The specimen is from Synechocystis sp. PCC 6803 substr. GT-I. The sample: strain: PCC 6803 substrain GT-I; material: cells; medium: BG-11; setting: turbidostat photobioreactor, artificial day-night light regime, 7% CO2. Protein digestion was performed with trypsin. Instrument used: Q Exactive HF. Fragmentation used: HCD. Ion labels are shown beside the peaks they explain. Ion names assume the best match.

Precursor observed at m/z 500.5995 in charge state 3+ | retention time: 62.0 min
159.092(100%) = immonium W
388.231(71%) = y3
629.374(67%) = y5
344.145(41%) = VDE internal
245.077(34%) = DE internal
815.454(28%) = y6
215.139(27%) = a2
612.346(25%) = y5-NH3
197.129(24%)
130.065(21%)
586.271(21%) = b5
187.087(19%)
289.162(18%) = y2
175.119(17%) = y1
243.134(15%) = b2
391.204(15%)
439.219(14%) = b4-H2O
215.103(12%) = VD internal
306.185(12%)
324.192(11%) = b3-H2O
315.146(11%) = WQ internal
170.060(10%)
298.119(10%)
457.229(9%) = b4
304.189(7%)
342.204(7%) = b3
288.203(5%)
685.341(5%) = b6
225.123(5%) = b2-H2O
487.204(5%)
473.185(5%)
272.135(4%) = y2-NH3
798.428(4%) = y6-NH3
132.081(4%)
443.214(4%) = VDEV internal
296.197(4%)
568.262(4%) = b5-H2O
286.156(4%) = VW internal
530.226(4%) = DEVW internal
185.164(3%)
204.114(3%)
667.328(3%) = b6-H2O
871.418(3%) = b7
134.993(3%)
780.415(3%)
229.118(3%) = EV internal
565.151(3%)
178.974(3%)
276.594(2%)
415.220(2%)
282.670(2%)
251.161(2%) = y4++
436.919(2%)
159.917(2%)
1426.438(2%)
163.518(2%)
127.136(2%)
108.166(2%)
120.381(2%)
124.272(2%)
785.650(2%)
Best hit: ELVDEVWQIVNR
Reliability: 99%
Alternative assignments: none
Modifications: none
Intensity explained: 76%
Bonds covered: 10 of 11
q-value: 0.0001
Protein: Carboxyl-terminal-processing protease (prc, P73458)
Organism: Synechocystis sp.
Precursor neutral mass: 1498.777 Da